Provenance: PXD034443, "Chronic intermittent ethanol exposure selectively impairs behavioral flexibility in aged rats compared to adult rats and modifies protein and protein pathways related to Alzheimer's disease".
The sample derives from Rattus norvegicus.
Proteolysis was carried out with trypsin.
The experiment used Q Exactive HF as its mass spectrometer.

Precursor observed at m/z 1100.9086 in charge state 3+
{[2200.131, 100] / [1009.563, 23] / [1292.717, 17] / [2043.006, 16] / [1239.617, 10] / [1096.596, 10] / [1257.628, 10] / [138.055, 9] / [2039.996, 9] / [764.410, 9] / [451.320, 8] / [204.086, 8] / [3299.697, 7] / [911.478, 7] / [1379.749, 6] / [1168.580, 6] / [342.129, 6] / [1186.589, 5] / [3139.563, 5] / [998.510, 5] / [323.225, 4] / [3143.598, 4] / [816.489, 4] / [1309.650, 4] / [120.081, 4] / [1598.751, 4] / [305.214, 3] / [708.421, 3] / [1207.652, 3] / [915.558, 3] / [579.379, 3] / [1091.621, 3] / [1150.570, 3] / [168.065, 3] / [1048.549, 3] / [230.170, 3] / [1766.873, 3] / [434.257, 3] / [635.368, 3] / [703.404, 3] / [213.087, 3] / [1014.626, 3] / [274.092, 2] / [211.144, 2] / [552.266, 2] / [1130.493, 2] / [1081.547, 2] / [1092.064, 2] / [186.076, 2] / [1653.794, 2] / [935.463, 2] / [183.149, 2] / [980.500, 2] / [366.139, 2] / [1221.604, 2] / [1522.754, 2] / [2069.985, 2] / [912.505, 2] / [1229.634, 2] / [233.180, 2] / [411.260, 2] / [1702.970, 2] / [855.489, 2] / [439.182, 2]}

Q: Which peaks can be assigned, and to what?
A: 120.081 (imm. F), 305.214 (whole tag), 342.129 (internal PDE), 411.260 (internal PLLS), 439.182 (internal PDEP), 451.320 (y(1)+), 552.266 (internal PDEPL), 579.379 (y(2)+), 635.368 (b(4)+), 708.421 (y(3)+), 764.410 (b(5)+), 855.489 (y(4)+), 911.478 (b(6)+), 912.505 (y(5)+), 980.500 (b(7)-H2O+), 998.510 (b(7)+), 1009.563 (y(6)+), 1081.547 (b(8)-H2O+), 1096.596 (y(7)+), 1168.580 (b(9)-H2O+), 1186.589 (b(9)+), 1229.634 (a(10)+), 1239.617 (b(10)-H2O+), 1257.628 (b(10)+), 1292.717 (y(9)+), 1379.749 (y(10)+), 1598.751 (b(13)+), 1702.970 (y(13)+)

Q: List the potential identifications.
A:
- [+304.2071]-TASAEFSTSAPDEPLLSPVSPGFEQK[+304.2071], probability 99%

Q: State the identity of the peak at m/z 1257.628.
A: You are looking at b(10)+ at m/z 1257.628, which corresponds to the first 10 residues (TASAEFSTSA), charge 1+.

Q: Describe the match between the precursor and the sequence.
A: Error -0.6 ppm vs. calculated m/z 1100.9092.

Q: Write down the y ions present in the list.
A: y1, y2, y3, y4, y5, y6, y7, y9, y10 and y13.

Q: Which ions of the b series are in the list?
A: b4, b5, b6, b7, b9, b10 and b13.